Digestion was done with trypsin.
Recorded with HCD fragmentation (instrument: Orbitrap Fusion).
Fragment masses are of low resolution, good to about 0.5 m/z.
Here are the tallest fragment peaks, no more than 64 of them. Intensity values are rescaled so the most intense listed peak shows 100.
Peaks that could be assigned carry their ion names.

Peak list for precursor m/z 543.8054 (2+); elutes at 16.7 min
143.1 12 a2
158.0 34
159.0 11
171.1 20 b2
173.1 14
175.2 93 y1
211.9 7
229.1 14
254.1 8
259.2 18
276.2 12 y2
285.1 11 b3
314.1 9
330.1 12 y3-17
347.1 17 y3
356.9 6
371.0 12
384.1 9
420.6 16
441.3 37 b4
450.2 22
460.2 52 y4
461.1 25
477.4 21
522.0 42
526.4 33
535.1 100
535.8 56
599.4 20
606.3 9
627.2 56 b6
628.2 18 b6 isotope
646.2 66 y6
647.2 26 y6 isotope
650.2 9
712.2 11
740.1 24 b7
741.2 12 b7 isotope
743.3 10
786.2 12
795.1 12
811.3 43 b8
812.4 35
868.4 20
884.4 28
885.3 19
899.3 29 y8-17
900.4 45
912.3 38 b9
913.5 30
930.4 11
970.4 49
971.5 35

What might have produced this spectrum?
VANRGEIATR (0.99)

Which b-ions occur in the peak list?
b2, b3, b4, b6, b7, b8 and b9.